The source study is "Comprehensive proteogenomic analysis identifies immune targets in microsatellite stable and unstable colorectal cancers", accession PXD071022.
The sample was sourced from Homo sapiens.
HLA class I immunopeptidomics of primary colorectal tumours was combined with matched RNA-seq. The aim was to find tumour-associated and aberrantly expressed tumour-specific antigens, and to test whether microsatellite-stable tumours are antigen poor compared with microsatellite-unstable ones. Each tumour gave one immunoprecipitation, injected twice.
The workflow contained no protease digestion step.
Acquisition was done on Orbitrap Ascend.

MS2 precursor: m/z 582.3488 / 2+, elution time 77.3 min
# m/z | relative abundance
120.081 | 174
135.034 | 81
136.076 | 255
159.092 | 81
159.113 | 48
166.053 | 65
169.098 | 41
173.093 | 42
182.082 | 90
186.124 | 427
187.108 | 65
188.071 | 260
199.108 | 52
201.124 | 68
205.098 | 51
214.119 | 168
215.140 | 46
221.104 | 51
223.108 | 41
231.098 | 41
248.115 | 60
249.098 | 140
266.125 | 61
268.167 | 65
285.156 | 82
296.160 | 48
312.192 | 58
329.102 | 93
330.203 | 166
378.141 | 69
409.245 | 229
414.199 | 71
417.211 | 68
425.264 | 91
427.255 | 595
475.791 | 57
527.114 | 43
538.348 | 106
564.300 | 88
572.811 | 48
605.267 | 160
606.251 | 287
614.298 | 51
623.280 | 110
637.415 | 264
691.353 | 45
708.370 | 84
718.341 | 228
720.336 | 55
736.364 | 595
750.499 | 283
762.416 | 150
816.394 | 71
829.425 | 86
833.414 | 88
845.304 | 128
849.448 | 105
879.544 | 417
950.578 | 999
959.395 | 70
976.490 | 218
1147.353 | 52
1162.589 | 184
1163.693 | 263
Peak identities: 425.264 y3 +HIR, 538.348 y4 +I, 637.415 y5 +V, 750.499 y6 +I, 879.544 y7 +E, 950.578 y8 +A, 475.791 y8(2+), 214.119 b2 +NV, 285.156 b3 +A, 414.199 b4 +E, 186.124 a2, 1163.693 parent
Peptide candidates: {"NVAEIVIHIR": "near certain"}
Mods: none
Calculated mass: 1162.6822 Da
Share of listed intensity explained: 34%
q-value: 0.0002
Protein: Kinetochore protein Nuf2 (NUF2, Q9BZD4)
Neutral mass: 1162.683 Da
Residues whose order the peaks leave open: N1-V2, H8-R10